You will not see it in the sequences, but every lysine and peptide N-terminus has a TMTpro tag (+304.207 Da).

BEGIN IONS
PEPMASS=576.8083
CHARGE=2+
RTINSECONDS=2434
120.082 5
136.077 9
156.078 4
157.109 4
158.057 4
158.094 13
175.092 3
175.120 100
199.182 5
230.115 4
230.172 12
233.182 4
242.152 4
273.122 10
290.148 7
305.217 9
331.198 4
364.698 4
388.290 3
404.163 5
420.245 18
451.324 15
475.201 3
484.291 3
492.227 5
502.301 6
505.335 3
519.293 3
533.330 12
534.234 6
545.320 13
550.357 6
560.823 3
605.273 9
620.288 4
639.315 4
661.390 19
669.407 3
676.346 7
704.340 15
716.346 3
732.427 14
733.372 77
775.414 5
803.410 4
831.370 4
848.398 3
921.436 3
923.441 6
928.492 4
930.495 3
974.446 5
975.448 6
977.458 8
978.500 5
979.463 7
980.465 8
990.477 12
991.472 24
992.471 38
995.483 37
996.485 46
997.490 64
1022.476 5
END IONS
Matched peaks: 157.11 -> y1-H2O | 158.09 -> y1-NH3 | 175.12 -> y1 | 273.12 -> y2-NH3 | 290.15 -> y2 | 305.22 -> whole tag | 404.16 -> y3-NH3 | 420.25 -> b1 | 475.20 -> y4-NH3 | 492.23 -> y4 | 505.34 -> a2 | 533.33 -> b2 | 620.29 -> y5 | 661.39 -> b3 | 716.35 -> y6-NH3 | 732.43 -> b4 | 733.37 -> y6 | 978.50 -> b6
Likeliest peptide: DLQAMDR
Est. probability: 0.99
Not ruled out: -
PTMs: only the fixed ones
Molecular formula: C41[13C]7H82N12[15N]2O16S
Calculated mass: 1151.5929 Da
Precursor mass error: +7.9 ppm
Intensity explained: 41%
Bonds covered: 6 of 6
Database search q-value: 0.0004

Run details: The biological material was derived from Mus musculus. Recorded for this sample: run type: fraction series; material: neocortex; fraction: basic pH fraction 42. Digested with trypsin. The measurements used Orbitrap Exploris 480 as the mass spectrometer and HCD for fragmentation.